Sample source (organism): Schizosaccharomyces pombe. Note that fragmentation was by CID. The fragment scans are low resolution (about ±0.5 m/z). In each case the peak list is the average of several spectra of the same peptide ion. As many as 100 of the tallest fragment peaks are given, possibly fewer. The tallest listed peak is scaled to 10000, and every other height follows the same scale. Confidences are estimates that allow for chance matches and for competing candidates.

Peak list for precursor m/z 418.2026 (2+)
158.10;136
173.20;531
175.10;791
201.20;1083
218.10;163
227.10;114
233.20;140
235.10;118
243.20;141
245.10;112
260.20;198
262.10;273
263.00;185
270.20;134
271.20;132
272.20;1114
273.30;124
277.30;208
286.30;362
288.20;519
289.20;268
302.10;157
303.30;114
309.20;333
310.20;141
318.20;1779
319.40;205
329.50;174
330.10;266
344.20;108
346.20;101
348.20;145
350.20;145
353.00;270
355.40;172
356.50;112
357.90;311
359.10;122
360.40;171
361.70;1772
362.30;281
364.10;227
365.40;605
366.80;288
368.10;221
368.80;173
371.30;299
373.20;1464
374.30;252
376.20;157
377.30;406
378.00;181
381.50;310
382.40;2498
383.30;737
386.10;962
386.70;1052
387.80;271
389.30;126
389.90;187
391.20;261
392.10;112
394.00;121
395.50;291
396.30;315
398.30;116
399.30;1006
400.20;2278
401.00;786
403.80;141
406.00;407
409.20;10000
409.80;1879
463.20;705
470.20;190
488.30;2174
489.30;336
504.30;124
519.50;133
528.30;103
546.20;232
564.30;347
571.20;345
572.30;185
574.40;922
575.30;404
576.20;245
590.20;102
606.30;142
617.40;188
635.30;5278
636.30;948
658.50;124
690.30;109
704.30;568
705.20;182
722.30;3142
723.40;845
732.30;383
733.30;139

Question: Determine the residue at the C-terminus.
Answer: It is arginine (R).

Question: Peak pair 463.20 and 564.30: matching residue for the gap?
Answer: Subtraction gives 101.10, which matches the residue mass of threonine (T) (101.05).

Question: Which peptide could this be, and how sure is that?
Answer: ISM[Oxidation]DTPR
Probability: 99%
Competing matches: nothing close

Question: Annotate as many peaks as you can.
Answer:
m/z 173.20: a_2
m/z 175.10: y_1
m/z 201.20: b_2
m/z 272.20: y_2
m/z 318.20: y_5^2+
m/z 330.10: b_3-18
m/z 361.70: y_6^2+
m/z 373.20: y_3
m/z 374.30: y_3 M+1
m/z 409.20: parent-18^2+
m/z 463.20: b_4
m/z 488.30: y_4
m/z 489.30: y_4 M+1
m/z 546.20: b_5-18
m/z 564.30: b_5
m/z 635.30: y_5
m/z 636.30: y_5 M+1
m/z 704.30: y_6-18
m/z 705.20: y_6-18 M+1
m/z 722.30: y_6
m/z 723.40: y_6 M+1

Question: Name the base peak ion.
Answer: m/z 409.20 is parent-18^2+: the whole peptide after loss of water.

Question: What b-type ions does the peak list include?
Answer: b2, b4 and b5.

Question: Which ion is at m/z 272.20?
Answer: m/z: 272.20 | Ion: y_2 | Description: the last 2 residues (PR), charge 1+

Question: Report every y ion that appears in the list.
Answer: y1, y2, y3, y4, y5 and y6.